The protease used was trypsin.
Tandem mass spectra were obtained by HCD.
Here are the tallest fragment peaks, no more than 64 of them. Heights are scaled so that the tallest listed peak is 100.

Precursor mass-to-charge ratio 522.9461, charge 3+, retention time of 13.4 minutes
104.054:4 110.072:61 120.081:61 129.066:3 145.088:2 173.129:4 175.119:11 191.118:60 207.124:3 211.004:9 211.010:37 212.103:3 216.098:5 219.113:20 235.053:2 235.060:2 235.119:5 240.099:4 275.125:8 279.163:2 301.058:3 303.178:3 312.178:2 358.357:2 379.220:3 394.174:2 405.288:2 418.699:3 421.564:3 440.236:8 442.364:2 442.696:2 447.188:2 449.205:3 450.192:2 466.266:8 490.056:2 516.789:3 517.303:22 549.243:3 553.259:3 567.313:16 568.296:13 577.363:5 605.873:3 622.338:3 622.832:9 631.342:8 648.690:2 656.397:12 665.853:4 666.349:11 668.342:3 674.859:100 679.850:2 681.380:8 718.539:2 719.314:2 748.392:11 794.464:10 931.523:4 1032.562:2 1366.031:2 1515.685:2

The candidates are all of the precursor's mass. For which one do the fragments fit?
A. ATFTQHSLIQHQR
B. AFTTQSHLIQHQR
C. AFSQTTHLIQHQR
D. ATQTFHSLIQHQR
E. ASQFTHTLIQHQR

C, peptide AFSQTTHLIQHQR. Looking at matched b and y ions, we get 7 for A, 11 for B, 15 for C, 7 for D and 10 for E.

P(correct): 99%
Peak assignments:
  110.07 Imm-H
  120.08 Imm-F
  175.12 y1
  191.12 a2
  216.10 internal SQ
  219.11 b2
  303.18 y2
  440.24 y3
  466.27 y7^2+
  516.79 y8^2+
  567.31 y9^2+
  568.30 y4
  622.34 y10-18^2+
  622.83 y10-17^2+
  631.34 y10^2+
  665.85 y11-18^2+
  666.35 y11-17^2+
  674.86 y11^2+
  681.38 y5
  748.39 y12^2+
  794.46 y6
  931.52 y7
  1032.56 y8